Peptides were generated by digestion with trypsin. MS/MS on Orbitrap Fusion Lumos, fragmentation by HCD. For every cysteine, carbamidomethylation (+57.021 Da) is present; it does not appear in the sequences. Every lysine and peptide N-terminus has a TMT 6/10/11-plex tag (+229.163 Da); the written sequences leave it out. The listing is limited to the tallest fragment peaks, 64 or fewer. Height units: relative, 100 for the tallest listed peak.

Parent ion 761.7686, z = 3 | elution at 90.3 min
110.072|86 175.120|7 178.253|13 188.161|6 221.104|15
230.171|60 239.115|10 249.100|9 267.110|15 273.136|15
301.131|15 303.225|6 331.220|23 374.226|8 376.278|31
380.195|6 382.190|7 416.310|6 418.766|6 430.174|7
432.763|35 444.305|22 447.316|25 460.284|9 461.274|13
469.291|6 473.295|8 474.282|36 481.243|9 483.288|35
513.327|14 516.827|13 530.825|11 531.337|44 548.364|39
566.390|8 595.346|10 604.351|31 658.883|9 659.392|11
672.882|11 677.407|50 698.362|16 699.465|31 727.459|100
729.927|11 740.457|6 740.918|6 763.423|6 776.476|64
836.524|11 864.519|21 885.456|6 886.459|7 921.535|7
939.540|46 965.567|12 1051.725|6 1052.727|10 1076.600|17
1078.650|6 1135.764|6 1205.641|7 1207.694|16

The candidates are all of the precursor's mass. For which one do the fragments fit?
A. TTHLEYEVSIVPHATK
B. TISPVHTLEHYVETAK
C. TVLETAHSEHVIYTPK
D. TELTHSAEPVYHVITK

Best fit: B
Matched ions (b and y): 3 for A, 20 for B, 2 for C and 2 for D.

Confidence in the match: 0.99
Peak identities:
727.46: b(5)
110.07: imm. H
776.48: y(5)
230.17: tag ion
677.41: y(4)
939.54: y(6)
531.34: b(3)
548.36: y(3)
474.28: b(7)-H2O(2+)
483.29: b(7)(2+)
432.76: b(6)(2+)
604.35: b(9)(2+)
699.47: a(5)
376.28: y(1)
447.32: y(2)
331.22: b(1)
444.31: b(2)
864.52: b(6)
1076.60: y(7)
1207.69: b(9)
273.14: internal HY-CO
301.13: internal HY
221.10: internal HT-H2O
267.11: internal EH
513.33: b(3)-H2O
965.57: b(7)
836.52: a(6)
659.39: y(4)-H2O
672.88: b(10)(2+)
530.83: b(8)-H2O(2+)
239.12: internal HT
595.35: b(9)-H2O(2+)
481.24: internal HTLE
249.10: internal EH-H2O
921.54: y(6)-H2O
430.17: internal EHY
1205.64: y(8)
1078.65: b(8)
416.31: a(2)
303.23: a(1)
380.20: internal LEH